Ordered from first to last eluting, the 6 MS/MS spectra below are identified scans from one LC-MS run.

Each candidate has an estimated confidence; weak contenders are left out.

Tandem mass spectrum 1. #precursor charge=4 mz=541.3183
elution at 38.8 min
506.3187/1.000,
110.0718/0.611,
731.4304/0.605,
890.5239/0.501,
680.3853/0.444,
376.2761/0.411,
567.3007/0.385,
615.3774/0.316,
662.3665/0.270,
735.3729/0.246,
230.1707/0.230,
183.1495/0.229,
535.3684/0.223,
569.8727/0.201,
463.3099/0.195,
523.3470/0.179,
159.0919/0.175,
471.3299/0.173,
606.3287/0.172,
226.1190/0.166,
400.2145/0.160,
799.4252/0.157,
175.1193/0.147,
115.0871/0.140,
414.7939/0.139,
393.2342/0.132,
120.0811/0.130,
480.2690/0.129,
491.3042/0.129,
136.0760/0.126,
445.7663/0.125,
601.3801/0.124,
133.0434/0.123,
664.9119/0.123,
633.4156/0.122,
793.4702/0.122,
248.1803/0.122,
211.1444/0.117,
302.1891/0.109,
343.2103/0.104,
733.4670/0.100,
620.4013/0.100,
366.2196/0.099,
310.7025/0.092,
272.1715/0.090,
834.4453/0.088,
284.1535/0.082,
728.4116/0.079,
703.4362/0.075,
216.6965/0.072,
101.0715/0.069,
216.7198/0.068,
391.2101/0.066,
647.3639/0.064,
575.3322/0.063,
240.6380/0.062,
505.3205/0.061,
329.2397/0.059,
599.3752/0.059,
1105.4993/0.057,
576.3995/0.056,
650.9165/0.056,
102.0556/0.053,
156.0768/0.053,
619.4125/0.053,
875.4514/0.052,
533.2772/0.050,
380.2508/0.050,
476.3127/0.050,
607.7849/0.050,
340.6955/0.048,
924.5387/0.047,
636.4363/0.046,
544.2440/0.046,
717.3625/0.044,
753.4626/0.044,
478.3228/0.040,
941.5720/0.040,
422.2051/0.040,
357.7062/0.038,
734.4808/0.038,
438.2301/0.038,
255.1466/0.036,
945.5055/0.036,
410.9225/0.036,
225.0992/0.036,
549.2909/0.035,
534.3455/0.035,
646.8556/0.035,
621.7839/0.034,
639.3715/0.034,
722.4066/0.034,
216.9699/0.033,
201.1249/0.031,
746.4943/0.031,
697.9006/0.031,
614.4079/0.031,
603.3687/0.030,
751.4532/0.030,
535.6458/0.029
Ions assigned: y1 +K(tmt) (376.2761), y2 +D (491.3042), y3 +D (606.3287), y4 +E (735.3729), y5 +V (834.4453), b3(2+) +(tmt)-K(tmt)LQ (414.7939), b4(2+) +I (471.3299), b5(2+) +Q (535.3684), b6(2+) +C(cam) (615.3774), b7(2+) +V (664.9119), y4-H2O (717.3625), immonium Q (101.0715), immonium E (102.0556), immonium C(cam) (133.0434), whole tag (230.1707)
Sequence: (tmt)-K(tmt)LQIQC(cam)VVEDDK(tmt) (near certain, 99%)
Molecular formula: C86[13C]12H167N20[15N]3O28S
Precursor neutral mass: 2161.244 Da
Stretches of unproven order: K1-Q3

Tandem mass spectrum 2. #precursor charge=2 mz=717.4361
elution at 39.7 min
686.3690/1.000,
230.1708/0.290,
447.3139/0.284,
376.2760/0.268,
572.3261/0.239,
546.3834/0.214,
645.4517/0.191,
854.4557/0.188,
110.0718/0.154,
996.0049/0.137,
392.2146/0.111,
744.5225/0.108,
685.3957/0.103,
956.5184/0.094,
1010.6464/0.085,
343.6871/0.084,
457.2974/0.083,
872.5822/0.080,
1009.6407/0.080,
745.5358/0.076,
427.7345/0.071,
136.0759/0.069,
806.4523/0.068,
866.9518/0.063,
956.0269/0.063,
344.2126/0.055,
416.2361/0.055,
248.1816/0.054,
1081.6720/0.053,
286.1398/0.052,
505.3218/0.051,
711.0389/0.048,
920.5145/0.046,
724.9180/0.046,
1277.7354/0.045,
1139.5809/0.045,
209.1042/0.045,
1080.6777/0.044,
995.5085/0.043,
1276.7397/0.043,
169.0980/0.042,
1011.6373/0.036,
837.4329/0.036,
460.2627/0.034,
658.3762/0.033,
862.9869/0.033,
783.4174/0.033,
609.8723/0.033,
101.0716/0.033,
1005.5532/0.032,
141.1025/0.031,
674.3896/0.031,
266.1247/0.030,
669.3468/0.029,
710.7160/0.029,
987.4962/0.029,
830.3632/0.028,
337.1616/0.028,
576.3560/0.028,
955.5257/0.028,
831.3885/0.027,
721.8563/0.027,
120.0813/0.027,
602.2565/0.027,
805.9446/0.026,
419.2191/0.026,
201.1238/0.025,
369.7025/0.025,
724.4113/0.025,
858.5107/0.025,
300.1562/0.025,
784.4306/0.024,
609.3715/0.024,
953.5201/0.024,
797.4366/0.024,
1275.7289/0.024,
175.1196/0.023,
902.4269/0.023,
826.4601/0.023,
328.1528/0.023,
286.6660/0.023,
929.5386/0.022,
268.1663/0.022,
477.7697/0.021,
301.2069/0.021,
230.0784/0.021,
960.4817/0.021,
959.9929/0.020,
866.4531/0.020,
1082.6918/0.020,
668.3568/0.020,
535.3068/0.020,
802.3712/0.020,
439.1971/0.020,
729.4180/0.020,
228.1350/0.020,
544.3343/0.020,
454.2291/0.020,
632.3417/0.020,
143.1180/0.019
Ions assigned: y1 +K(tmt) (376.2760), y2 +E (505.3218), y3 +A (576.3560), b2 +(tmt)-TE (460.2627), b4 +LT (674.3896), b6 +AL (858.5107), b7 +A (929.5386), whole tag (230.1708)
Sequence: (tmt)-TELTALAEK(tmt) (very likely, 90%)
Molecular formula: C58[13C]8H114N12[15N]2O20
Precursor neutral mass: 1432.858 Da
Stretches of unproven order: T1-E2, L3-T4, A5-L6
Likely also present: (tmt)-NIDNPAVADIYTEHAHQVVVAK(tmt)/4 at m/z 716.39, with y2 (447.3139), b2 (457.2974), y3 (546.3834), b3 (572.3261), y4 (645.4517), b4 (686.3690), y5 (744.5225), b5 (783.4174), b6 (854.4557), y6 (872.5822), b7 (953.5201), y7 (1009.6407), y8 (1080.6777)

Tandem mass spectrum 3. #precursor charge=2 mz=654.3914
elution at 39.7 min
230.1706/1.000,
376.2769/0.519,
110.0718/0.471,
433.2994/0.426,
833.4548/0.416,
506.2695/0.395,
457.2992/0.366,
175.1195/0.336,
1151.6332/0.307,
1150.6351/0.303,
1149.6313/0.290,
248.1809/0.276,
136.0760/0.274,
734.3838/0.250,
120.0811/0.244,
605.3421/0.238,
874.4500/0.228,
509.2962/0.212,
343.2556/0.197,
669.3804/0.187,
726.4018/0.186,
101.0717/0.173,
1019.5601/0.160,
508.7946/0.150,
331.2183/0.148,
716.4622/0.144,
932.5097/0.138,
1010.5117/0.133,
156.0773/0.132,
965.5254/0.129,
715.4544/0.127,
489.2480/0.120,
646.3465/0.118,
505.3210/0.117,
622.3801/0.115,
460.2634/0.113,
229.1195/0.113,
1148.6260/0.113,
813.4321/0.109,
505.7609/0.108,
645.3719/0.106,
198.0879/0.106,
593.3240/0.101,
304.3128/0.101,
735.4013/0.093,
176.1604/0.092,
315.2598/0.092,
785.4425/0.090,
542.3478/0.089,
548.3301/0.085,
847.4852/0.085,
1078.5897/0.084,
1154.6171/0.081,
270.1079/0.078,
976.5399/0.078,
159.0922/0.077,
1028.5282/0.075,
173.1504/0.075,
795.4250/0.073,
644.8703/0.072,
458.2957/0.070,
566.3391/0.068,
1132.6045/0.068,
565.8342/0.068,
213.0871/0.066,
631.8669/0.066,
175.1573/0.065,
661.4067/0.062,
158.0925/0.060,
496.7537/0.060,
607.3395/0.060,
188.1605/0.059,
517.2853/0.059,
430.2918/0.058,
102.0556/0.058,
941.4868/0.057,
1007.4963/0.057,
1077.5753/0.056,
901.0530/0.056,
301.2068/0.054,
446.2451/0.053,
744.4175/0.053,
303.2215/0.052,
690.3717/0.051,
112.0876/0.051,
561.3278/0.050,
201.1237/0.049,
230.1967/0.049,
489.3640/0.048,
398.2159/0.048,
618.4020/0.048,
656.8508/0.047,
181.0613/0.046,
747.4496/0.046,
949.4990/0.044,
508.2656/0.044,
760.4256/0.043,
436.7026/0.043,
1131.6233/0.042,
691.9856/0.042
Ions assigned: y1 +K(tmt) (376.2769), y2 +E (505.3210), y3 +I (618.4020), y4 +E (747.4496), y6 +SM (965.5254), b1 +(tmt)-L (343.2556), b2 +S (430.2918), b3 +M (561.3278), b4 +E (690.3717), b6 +IE (932.5097), b5-H2O (785.4425), a1 (315.2598), immonium E (102.0556), whole tag (230.1706)
Sequence: (tmt)-LSMEIEK(tmt) (very likely, 90%)
Molecular formula: C52[13C]8H104N10[15N]2O17S
Precursor neutral mass: 1306.768 Da
Stretches of unproven order: none
Likely also present: (tmt)-INPDGSQSVVEVPYAR/3 at m/z 654.02, with y1 (175.1195), b2 (457.2992), y5 (605.3421), b4 (669.3804), b5 (726.4018), y6 (734.3838), b6 (813.4321), y7 (833.4548), b7 (941.4868), y9 (1019.5601), b8 (1028.5282)

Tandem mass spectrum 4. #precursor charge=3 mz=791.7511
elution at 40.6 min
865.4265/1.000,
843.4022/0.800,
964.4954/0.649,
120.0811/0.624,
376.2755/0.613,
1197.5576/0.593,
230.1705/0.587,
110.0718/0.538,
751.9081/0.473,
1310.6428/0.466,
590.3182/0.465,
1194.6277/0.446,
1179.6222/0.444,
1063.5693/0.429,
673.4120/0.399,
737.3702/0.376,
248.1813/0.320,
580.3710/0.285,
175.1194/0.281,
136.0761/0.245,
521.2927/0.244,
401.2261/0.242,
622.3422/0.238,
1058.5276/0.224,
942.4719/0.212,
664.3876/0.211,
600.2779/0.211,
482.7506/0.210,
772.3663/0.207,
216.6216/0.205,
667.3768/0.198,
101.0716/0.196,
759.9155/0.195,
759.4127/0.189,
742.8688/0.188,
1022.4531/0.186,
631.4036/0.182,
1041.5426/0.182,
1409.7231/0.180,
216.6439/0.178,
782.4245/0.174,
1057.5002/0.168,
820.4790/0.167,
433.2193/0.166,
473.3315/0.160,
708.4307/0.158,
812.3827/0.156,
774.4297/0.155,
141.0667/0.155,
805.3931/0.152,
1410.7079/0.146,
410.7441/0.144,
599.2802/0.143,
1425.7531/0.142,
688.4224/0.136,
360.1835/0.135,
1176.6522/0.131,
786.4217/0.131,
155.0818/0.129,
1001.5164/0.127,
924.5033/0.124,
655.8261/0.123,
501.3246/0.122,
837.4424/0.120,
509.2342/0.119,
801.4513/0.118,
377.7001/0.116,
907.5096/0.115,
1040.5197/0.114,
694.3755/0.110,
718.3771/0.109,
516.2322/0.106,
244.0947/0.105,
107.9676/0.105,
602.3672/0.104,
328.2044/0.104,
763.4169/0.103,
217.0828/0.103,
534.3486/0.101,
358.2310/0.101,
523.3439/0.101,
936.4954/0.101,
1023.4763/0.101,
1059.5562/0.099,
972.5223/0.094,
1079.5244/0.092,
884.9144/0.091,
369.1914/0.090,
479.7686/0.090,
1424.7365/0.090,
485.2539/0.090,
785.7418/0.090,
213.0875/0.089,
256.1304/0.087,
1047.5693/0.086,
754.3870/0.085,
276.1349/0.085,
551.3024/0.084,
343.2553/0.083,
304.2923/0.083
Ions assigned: y1 +K(tmt) (376.2755), y2 +F (523.3439), y3 +G (580.3710), y4 +Q (708.4307), y6 +SE (924.5033), y9 +PGT (1179.6222), y9(2+) (590.3182), b3 +(tmt)-TAV (501.3246), b4 +T (602.3672), b5 +A (673.4120), b6 +F (820.4790), b7 +S (907.5096), b10 +SAE (1194.6277), b9-H2O (1047.5693), a3 (473.3315), precursor-H2O(3+) (785.7418), int(PGT) (256.1304), immonium Q (101.0716), immonium F (120.0811), whole tag (230.1705)
Sequence: (tmt)-TAVTAFSSAEPGTSEQGFK(tmt) (near certain, 99%)
Molecular formula: C99[13C]8H167N23[15N]2O35
Precursor neutral mass: 2372.231 Da
Stretches of unproven order: T1-V3, S8-E10, P11-T13, S14-E15

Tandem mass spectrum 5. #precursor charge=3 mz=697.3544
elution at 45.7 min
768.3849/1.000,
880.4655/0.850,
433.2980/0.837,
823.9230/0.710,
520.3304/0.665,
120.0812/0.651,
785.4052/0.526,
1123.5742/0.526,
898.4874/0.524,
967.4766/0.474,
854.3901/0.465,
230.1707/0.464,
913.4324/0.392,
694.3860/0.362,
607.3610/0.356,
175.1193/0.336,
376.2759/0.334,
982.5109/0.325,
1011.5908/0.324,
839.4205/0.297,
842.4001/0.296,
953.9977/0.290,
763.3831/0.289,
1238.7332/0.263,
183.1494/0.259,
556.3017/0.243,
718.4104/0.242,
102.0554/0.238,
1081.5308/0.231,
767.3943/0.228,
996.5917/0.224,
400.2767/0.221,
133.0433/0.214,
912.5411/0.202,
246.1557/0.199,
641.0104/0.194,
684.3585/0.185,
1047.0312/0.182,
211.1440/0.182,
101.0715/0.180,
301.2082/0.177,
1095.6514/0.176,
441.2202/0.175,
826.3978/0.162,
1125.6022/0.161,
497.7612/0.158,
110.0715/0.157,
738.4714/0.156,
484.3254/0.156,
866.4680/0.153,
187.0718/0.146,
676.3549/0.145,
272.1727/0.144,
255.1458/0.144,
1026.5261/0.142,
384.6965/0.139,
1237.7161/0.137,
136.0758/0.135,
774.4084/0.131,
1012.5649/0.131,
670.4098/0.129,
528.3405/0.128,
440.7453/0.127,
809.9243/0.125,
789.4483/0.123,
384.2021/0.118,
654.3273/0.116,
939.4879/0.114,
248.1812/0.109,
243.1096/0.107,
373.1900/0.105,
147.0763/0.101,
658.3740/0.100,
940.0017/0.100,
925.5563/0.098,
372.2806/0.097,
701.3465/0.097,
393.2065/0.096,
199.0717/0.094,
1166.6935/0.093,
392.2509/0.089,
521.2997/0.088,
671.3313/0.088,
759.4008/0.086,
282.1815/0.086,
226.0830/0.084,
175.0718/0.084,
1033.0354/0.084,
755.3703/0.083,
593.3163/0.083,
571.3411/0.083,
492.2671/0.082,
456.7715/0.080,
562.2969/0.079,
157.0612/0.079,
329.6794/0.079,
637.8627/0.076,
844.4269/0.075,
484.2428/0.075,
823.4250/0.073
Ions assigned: y1 +R (175.1193), y5 (654.3273), y6 +T (755.3703), y7 +S (842.4001), y8 +A (913.4324), y9 +L (1026.5261), y10 +P (1123.5742), y10(2+) (562.2969), b2 +(tmt)-FD (492.2671), b3 +T (593.3163), b5 +TC(cam) (854.3901), b6 +L (967.4766), b4-H2O (676.3549), a5 (826.3978), a6 (939.4879), immonium Q (101.0715), immonium F (120.0812), immonium C(cam) (133.0433), immonium Y (136.0758), whole tag (230.1707)
Sequence: (tmt)-FDTTC(cam)LPLASTTQYSR (near certain, 99%)
Molecular formula: C88[13C]4H145N22[15N]O30S
Precursor neutral mass: 2089.041 Da
Stretches of unproven order: F1-D2, T4-C5, T12-S15
Likely also present: (tmt)-QYYTLLNQAPDMLHR/3 at m/z 698.04, with y4 (556.3017), y5 (671.3313), b3 (684.3585), y6 (768.3849), b4 (785.4052), y7 (839.4205), b5 (898.4874)

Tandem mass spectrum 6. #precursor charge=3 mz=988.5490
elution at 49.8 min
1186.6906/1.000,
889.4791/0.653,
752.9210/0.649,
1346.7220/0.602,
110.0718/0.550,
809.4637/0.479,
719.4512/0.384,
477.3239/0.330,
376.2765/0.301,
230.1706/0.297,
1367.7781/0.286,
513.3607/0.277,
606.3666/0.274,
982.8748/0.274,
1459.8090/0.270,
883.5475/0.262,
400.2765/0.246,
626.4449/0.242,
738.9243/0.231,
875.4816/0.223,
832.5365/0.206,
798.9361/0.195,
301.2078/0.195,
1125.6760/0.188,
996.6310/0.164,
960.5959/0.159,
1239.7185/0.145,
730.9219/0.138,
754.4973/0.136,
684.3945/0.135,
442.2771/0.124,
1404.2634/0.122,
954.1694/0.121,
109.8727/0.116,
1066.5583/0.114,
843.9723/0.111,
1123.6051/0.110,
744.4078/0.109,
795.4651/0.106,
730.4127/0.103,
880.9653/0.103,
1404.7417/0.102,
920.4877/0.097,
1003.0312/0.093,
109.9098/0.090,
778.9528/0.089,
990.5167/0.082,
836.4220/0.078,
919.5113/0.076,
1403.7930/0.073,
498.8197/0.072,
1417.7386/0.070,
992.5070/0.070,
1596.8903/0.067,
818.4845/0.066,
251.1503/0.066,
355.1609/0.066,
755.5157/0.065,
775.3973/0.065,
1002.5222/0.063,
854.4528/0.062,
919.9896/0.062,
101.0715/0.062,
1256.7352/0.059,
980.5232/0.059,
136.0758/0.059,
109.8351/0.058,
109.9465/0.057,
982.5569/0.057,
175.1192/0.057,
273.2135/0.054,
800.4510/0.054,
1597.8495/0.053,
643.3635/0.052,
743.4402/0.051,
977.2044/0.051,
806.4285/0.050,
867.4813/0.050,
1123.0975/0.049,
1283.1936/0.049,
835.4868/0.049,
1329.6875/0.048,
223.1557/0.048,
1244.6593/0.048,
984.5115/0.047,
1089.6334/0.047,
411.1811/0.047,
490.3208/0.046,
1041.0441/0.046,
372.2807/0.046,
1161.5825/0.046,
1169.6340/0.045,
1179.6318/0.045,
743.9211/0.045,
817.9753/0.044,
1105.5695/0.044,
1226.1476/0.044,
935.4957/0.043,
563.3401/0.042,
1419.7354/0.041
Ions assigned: y1 +K(tmt) (376.2765), y2 +T (477.3239), y3 +E (606.3666), y4 +L (719.4512), y5 +I (832.5365), y6 +Q (960.5959), y7 +E (1089.6334), y8 +P (1186.6906), y9 +C(cam) (1346.7220), y10 +L (1459.8090), y10(2+) (730.4127), y11(2+) +H (798.9361), y13(2+) +NQ (919.9896), y14(2+) +E (984.5115), y15(2+) +L (1041.0441), y16(2+) +E (1105.5695), y18(2+) +IQ (1226.1476), b1 +(tmt)-A (301.2078), b2 +V (400.2765), b3 +I (513.3607), b4 +I (626.4449), b5 +Q (754.4973), b6 +E (883.5475), b7 +L (996.6310), b8 +E (1125.6760), b9 +N (1239.7185), b10 +Q (1367.7781), b11(2+) +H (752.9210), b12(2+) +L (809.4637), b13(2+) +C(cam) (889.4791), b15(2+) +PE (1002.5222), b16(2+) +Q (1066.5583), b17(2+) +I (1123.0975), b18(2+) +L (1179.6318), y9-NH3 (1329.6875), y12-NH3(2+) (854.4528), b11-H2O(2+) (743.9211), b11-NH3(2+) (744.4078), b12-H2O(2+) (800.4510), b13-NH3(2+) (880.9653), a1 (273.2135), a2 (372.2807), precursor-NH3(3+) (982.8748), int(HL-CO) (223.1557), int(HL) (251.1503), int(PEQ) (355.1609), int(HLC(cam)) (411.1811), immonium Q (101.0715), immonium H (110.0718), whole tag (230.1706), y13(2+) 13C (920.4877), b15(2+) 13C (1003.0312), b17(2+) 13C (1123.6051)
Sequence: (tmt)-AVIIQELENQHLC(cam)PEQILETK(tmt) (near certain, 99%)
Molecular formula: C125[13C]8H221N31[15N]2O40S
Precursor neutral mass: 2962.625 Da
Stretches of unproven order: none

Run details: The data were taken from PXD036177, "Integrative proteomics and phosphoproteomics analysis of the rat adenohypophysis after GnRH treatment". Material from Rattus norvegicus was analysed. Experimental condition: material: adenohypophysis; multiplexed conditions: negative control and GnRH (gonadorelin) treated. The digestion used trypsin. The instrument was Q Exactive HF, and the fragmentation method was HCD.